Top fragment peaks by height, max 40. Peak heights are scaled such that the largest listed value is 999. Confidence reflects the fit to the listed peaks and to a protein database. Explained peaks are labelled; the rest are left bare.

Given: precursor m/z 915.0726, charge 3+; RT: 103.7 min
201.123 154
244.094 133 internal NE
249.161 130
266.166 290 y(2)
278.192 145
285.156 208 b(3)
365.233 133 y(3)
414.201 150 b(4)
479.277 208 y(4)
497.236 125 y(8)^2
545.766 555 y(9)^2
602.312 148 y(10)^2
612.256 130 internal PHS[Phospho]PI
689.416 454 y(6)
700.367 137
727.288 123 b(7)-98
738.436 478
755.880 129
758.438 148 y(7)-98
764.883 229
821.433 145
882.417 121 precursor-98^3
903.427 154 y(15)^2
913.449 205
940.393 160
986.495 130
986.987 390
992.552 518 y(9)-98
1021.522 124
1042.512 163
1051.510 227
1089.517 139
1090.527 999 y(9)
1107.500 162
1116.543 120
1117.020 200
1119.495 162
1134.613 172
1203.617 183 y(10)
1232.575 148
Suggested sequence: IGNEES[Phospho]DLEEAC[Carbamidomethyl]ILPHS[Phospho]PINVDK[Label:2H(4)], very high
Modifications: phosphorylation on S6, carbamidomethylation on C12, phosphorylation on S17 and a SILAC label on K23
Elemental formula: C109H173[2H]4N29O47P2S
Calculated monoisotopic mass: 2742.1799 Da
Bonds covered: 10 of 22
Order taken from the database: I1-N3, E5-L8, E9-I13, H16-S17, P18-I19, D22-K23

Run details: The material is from Homo sapiens. The sample: strain: Jurkat (CD22BBz CAR clone) co-incubated with NALM6; material: cells; time: 15 min co-incubation; extract: phosphopeptides (TiO2 and Fe-NTA enrichment); fraction: high pH fraction 11. The digesting enzyme was trypsin. Run on Q Exactive HF-X, fragmented with HCD.